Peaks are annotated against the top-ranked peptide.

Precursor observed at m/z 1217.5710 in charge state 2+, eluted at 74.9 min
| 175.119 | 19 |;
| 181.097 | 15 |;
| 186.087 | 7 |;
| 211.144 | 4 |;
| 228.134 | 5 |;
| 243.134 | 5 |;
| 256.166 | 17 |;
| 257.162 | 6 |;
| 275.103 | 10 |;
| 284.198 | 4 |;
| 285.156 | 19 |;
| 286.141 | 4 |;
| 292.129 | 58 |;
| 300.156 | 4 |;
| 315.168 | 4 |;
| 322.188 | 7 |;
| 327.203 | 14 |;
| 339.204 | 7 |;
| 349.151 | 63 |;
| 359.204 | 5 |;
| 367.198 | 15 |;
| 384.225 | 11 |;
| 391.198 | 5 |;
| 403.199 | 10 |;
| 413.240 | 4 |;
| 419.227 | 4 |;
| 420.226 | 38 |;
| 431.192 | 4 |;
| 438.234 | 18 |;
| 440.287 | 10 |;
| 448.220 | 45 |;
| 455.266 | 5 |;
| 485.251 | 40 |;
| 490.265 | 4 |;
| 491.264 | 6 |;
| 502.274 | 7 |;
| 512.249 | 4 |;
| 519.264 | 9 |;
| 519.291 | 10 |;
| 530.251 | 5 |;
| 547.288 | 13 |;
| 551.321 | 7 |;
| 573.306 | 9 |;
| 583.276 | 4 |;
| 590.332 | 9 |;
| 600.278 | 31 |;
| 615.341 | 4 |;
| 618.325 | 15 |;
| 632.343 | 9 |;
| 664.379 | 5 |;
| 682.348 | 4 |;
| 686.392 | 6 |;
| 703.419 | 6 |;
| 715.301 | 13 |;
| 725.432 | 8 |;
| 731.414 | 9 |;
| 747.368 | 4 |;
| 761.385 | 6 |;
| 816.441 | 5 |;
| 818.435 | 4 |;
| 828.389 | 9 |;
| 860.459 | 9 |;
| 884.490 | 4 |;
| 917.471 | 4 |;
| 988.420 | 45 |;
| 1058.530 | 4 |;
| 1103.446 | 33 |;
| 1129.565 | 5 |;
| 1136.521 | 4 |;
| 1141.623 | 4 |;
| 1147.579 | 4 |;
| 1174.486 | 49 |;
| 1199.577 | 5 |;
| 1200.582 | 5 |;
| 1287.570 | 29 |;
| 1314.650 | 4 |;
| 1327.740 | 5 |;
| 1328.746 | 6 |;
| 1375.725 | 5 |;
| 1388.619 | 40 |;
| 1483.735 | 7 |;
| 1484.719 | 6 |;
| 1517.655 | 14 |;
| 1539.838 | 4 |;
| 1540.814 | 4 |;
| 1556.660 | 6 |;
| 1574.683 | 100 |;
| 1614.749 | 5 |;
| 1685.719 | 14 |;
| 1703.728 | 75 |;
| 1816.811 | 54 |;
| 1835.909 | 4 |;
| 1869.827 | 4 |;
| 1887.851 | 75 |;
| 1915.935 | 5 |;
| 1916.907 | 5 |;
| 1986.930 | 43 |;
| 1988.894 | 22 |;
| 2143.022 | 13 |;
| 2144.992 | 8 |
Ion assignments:
  175.119 y1+
  186.087 QG internal
  243.134 LE internal
  256.166 GVV internal
  275.103 b2-NH3+
  284.198 VAL internal
  285.156 QGV internal
  292.129 b2+
  300.156 LEG internal
  322.188 y2+
  327.203 GVVA internal
  349.151 b3+
  384.225 QGVV internal
  413.240 VALE internal
  420.226 a4+
  431.192 b4-NH3+
  448.220 b4+
  485.251 y3+
  519.291 a5+
  547.288 b5+
  590.332 a6+
  600.278 y4+
  618.325 b6+
  703.419 a7+
  715.301 y5+
  731.414 b7+
  828.389 y6+
  860.459 b8+
  917.471 b9+
  988.420 y7+
  1103.446 y8+
  1174.486 y9+
  1287.570 y10+
  1314.650 b13-NH3+
  1388.619 y11+
  1517.655 y12+
  1556.660 y13-H2O+
  1574.683 y13+
  1685.719 y14-H2O+
  1703.728 y14+
  1816.811 y15+
  1869.827 y16-H2O+
  1887.851 y16+
  1986.930 y17+
  2143.022 y19+
Plausible peptides: {"YQGVVALEGETLADC(+57.02)LDDYFR": "near certain"}
Modified residues: carbamidomethylation on C15
Formula: C107H160N26O37S
Precursor mass error: +4.8 ppm
Cleavages seen: 19 of 20
Order not shown by the fragments: Y1-Q2

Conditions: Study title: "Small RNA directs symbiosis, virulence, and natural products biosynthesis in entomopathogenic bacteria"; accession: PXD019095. Biological source: Photorhabdus laumondii. The digest was prepared with trypsin. MS used: Q Exactive.